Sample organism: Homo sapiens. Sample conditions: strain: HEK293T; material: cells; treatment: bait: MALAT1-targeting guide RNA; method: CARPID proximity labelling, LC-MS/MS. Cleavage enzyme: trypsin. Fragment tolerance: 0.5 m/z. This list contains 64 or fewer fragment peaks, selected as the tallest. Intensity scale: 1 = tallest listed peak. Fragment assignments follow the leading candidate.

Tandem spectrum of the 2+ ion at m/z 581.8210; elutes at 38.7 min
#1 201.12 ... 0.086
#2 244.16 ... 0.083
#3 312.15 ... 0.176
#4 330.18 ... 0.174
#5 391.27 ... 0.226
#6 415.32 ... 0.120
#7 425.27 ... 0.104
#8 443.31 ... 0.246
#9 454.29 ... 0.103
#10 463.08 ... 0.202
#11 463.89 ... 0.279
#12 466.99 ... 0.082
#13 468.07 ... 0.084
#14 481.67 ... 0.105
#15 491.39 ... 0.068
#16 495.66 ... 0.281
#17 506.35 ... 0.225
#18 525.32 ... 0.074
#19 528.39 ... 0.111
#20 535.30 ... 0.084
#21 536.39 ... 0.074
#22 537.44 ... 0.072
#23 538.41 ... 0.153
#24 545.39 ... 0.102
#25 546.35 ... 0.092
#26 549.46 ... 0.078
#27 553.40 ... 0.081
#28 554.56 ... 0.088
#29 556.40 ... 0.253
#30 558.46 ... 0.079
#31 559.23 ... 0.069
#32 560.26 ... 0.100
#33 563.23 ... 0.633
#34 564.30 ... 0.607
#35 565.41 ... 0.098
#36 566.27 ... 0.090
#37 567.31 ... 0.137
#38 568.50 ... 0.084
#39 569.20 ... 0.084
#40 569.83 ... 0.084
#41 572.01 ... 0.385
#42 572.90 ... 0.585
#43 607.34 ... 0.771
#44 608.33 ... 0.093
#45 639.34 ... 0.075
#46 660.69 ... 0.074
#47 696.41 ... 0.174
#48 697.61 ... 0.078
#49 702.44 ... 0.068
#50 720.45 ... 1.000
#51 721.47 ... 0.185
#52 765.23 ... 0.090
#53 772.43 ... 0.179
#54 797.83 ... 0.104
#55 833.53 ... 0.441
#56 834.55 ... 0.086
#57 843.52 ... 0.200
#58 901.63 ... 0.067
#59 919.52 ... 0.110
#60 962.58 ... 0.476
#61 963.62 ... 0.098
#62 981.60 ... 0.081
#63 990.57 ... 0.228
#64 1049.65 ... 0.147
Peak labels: {"720.45": "y6", "607.34": "y5", "572.90": "precursor-H2O^2", "962.58": "y8", "833.53": "y7", "556.40": "b5", "443.31": "b4", "391.27": "y3", "506.35": "y4", "721.47": "y6 isotope", "772.43": "b7", "312.15": "b3-H2O", "330.18": "b3", "538.41": "b5-H2O", "1049.65": "y9", "415.32": "a4", "528.39": "a5", "919.52": "b8", "425.27": "b4-H2O", "963.62": "y8 isotope", "608.33": "y5 isotope", "834.55": "y7 isotope", "201.12": "b2", "244.16": "y2", "639.34": "b6-H2O", "525.32": "y9^2", "702.44": "y6-H2O", "901.63": "b8-H2O"}
Call: LSQ[Deamidated]ILTDFPK, almost certain, 99%
Modifications: deamidation on Q3 | Elemental formula: C54H87N11O17 | Precursor mass error: -0.6 ppm | Protein's organism: Homo sapiens | Measured neutral mass: 1161.627 Da